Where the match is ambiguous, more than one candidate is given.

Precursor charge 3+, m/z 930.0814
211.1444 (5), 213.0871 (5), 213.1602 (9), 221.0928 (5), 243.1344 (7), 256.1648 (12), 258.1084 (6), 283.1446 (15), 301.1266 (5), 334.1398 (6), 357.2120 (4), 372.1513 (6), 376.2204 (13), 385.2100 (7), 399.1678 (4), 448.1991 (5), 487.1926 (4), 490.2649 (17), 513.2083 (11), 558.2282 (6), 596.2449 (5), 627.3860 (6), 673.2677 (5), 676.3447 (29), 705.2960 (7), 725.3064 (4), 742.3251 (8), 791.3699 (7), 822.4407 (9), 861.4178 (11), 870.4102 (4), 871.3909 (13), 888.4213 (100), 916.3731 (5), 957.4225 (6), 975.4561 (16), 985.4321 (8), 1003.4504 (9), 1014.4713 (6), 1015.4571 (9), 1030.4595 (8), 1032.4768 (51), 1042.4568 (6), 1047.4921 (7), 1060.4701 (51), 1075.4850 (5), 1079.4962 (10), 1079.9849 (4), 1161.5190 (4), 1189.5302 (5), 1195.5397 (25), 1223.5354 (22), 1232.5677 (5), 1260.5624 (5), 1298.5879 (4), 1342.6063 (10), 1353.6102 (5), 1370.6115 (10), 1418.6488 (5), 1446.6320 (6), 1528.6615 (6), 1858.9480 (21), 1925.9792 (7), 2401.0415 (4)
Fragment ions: 376.2204 is y3 +TQK | 490.2649 is y4 +N | 676.3447 is y5 +W | 791.3699 is y6 +D | 888.4213 is y7 +P | 975.4561 is y8 +S | 1032.4768 is y9 +G | 1195.5397 is y10 +Y | 1342.6063 is y11 +F | 1528.6615 is y13 +GE | 256.1648 is b3 +AAL | 385.2100 is b4 +E | 1075.4850 is b10 | 1189.5302 is b11 +N | 1260.5624 is b12 +A | 1446.6320 is b14 +GE | 870.4102 is y7-H2O | 1014.4713 is y9-H2O | 1015.4571 is y9-NH3 | 725.3064 is b8-NH3 | 871.3909 is b9-H2O | 357.2120 is a4 | 1047.4921 is a10 | 1232.5677 is a12 | 213.0871 is internal-PD | 221.0928 is internal-YG | 243.1344 is internal-LE | 258.1084 is internal-AGE | 334.1398 is internal-GEF | 372.1513 is internal-NAGE | 399.1678 is internal-PDW | 448.1991 is internal-NFW | 513.2083 is internal-PDWN
Leading candidate: AALES[Formyl]GANFWNAGEFYGSPDWNTQK - fair
Measured neutral mass: 2787.222 Da

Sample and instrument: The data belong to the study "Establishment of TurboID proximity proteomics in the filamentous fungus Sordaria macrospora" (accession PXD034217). The sample was obtained from Sordaria macrospora. Experimental condition: material: mycelium; medium: Sordaria Westergaard's medium with 50 nM biotin and 40 mg/L arginine; time: 4 days growth; treatment: biotin boost 10 µM, 30 min; extract: biotin affinity purification (Strep-Tactin). The digestion used trypsin. Recorded on Q Exactive HF. Multiply charged fragments may be listed at their singly charged m/z, since the data were charge-deconvoluted.